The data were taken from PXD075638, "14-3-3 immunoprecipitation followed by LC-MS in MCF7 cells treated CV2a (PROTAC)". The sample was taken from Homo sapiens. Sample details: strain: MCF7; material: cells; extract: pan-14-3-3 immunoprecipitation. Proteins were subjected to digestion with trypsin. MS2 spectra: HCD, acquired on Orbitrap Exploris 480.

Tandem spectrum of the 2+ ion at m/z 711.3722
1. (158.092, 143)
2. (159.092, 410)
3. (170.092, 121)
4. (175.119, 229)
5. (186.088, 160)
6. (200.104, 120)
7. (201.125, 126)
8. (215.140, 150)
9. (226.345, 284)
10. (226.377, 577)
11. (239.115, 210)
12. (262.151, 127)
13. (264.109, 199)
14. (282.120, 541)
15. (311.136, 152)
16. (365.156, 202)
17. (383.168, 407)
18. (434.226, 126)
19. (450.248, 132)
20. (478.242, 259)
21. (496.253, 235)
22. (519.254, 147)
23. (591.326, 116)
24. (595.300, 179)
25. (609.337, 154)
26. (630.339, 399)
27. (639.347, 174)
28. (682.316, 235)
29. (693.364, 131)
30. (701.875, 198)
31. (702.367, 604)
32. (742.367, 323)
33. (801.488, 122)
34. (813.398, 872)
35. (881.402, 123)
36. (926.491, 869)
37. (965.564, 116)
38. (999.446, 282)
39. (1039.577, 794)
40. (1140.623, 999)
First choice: SGHTLLAFWFSR
Est. probability: 99%
Modified residues: none; Elemental formula: C68H96N18O16; Organism: Homo sapiens; Observed mass: 1420.730 Da; Order taken from the database: S1-G2, W9-F10
Annotation: 175.119 (y1) | 262.151 (y2) | 595.300 (y4) | 742.367 (y5) | 813.398 (y6) | 926.491 (y7) | 1039.577 (y8) | 1140.623 (y9) | 639.347 (y10++) | 282.120 (b3) | 383.168 (b4) | 496.253 (b5) | 609.337 (b6) | 158.092 (y1-NH3) | 630.339 (y10-H2O++) | 264.109 (b3-H2O) | 365.156 (b4-H2O) | 478.242 (b5-H2O) | 591.326 (b6-H2O) | 702.367 (precursor-H2O++) | 215.140 (internal TL) | 239.115 (internal HT) | 159.092 (immonium W)